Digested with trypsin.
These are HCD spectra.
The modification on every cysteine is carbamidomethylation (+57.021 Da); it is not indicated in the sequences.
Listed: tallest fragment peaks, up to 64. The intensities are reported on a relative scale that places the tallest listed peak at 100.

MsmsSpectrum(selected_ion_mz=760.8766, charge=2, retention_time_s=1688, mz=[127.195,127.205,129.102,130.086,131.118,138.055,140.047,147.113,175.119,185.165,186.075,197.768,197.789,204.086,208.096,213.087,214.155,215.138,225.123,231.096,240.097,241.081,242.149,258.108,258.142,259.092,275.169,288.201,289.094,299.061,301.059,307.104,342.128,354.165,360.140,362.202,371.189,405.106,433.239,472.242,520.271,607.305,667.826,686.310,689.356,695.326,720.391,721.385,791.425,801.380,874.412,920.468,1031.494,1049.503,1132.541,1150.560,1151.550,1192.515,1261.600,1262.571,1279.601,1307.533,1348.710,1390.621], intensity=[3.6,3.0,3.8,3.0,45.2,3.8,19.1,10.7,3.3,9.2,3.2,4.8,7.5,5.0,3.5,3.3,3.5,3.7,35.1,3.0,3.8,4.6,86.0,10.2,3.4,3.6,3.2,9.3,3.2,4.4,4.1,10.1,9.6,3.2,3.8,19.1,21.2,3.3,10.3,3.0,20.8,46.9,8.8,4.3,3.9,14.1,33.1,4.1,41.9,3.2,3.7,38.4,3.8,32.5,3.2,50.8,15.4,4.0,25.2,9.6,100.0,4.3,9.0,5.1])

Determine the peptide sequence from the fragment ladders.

Precursor at m/z 760.8766 and 2+, hence neutral mass 1519.739 Da.

Reading from the C-terminal end, the y series starts at water plus a proton (19.018):
y1 147.113: +128.095 = K
y2 275.169: +128.056 = Q
y3 362.202: +87.033 = S
y4 433.239: +71.037 = A
y5 520.271: +87.032 = S
y6 607.305: +87.034 = S
y7 720.391: +113.086 = L/I
y8 791.425: +71.034 = A
y9 920.468: +129.043 = E
y10 1049.503: +129.035 = E
y11 1150.560: +101.057 = T
y12 1279.601: +129.041 = E
From the end of the y ladder to the whole peptide (MH+): 241.14 = maybe L/I + Q; order not shown

Beginning at a proton (1.007), read the b ions from the N-terminus:
b2 242.149: +241.142 = maybe L/I + Q; order not shown
b3 371.189: +129.040 = E
b4 472.242: +101.053 = T

Sequence with mass gaps: [241.142]ETEEALSSASQK. L stands for leucine or isoleucine, which have the same mass.

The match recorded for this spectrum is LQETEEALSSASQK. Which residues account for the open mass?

LQ weighs 241.143, for the gap of 241.142.
Peptide mass: 1519.737 Da (calculated).

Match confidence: confident, 99%
Fragment annotation:
- 1279.601: y12
- 242.149: b2
- 1150.560: y11
- 607.305: y6
- 791.425: y8
- 920.468: y9
- 225.123: b2-NH3
- 720.391: y7
- 1049.503: y10
- 1261.600: y12-H2O
- 371.189: b3
- 520.271: y5
- 362.202: y3
- 695.326: y13-H2O++
- 147.113: y1
- 433.239: y4
- 258.108: int. QE
- 342.128: int. ETE-H2O
- 1262.571: y12-NH3
- 1390.621: y13-NH3
- 241.081: int. EE-H2O
- 240.097: int. QE-H2O
- 360.140: int. ETE
- 1031.494: y10-H2O
- 129.102: y1-H2O
- 259.092: int. EE
- 214.155: a2
- 258.142: y2-NH3
- 213.087: int. ET-H2O
- 275.169: y2
- 354.165: b3-NH3
- 1132.541: y11-H2O
- 130.086: y1-NH3
- 472.242: b4
- 231.096: int. ET